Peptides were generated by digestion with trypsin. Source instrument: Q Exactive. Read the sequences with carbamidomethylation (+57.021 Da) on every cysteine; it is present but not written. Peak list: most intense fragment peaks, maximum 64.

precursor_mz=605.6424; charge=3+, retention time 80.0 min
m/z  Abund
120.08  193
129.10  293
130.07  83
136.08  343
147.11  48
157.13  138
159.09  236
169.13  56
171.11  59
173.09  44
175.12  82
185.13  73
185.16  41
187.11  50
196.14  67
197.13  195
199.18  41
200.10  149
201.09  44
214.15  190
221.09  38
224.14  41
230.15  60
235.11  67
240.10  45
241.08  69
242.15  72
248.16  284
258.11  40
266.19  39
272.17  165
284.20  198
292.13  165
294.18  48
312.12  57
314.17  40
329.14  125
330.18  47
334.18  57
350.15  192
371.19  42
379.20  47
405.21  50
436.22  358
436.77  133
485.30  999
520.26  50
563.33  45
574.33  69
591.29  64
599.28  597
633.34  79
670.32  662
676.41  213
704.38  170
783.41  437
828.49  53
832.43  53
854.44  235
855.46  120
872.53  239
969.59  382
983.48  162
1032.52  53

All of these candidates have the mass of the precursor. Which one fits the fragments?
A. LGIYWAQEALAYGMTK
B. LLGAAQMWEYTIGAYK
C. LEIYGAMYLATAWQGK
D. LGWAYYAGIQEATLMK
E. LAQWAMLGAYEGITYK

A fits best.

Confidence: 0.99
Fragment assignments: 129.10 y(1)-H2O | 136.08 imm. Y | 147.11 y(1) | 157.13 internal-AL-CO | 159.09 imm. W | 171.11 b(2) | 173.09 internal-EA-CO | 185.13 internal-AL | 200.10 internal-AQ | 201.09 internal-EA | 221.09 internal-YG | 230.15 y(2)-H2O | 235.11 internal-AY | 240.10 internal-QE-H2O | 248.16 y(2) | 258.11 internal-QE | 266.19 b(3)-H2O | 284.20 b(3) | 292.13 internal-AYG | 314.17 internal-EAL | 329.14 internal-AQE | 334.18 internal-GIY | 350.15 internal-YW | 379.20 y(3) | 405.21 internal-LAYG | 436.22 y(4) | 520.26 internal-GIYW | 599.28 y(5) | 633.34 b(5) | 670.32 y(6) | 704.38 b(6) | 783.41 y(7) | 832.43 b(7) | 854.44 y(8) | 855.46 y(8) M+1 | 983.48 y(9) | 1032.52 b(9)